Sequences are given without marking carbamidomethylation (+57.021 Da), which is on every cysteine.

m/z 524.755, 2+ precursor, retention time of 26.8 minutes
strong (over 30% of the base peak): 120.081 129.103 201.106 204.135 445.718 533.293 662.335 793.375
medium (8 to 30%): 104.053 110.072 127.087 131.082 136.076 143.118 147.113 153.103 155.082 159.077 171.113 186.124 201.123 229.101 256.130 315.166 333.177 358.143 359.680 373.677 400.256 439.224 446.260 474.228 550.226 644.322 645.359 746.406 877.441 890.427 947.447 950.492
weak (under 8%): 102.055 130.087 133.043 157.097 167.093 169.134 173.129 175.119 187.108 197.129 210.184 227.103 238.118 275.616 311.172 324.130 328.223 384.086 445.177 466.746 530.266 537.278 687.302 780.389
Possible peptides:
* TGPMESLEGK | very strong, 99%
Mods: none; Theoretical neutral mass: 1047.4907 Da; Matched intensity: 68%; From protein: Ferritin (LOC116295308, A0A6P8I269); Residues: 61-70
Fragment annotation: 102.055 = imm. E, 104.053 = imm. M, 127.087 = internal GP-CO, 129.103 = y1-H2O, 130.087 = y1-NH3, 131.082 = a2, 147.113 = y1, 155.082 = internal GP, 159.077 = b2, 173.129 = internal SL-CO, 186.124 = y2-H2O, 187.108 = y2-NH3, 201.106 = internal PM-CO, 201.123 = internal SL, 204.135 = y2, 229.101 = internal PM, 238.118 = b3-H2O, 256.130 = b3, 315.166 = y3-H2O, 333.177 = y3, 358.143 = internal PME, 445.177 = internal PMES, 445.718 = y8^2+, 446.260 = y4, 474.228 = y9^2+, 533.293 = y5, 644.322 = y6-H2O, 662.335 = y6, 687.302 = internal PMESLE, 793.375 = y7, 890.427 = y8, 947.447 = y9

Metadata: Origin (species): Actinia fragacea. Conditions of this sample: extract: SDT buffer protein extract, trypsin digest. Digestion was done with trypsin. Run on Q Exactive HF, fragmented with HCD.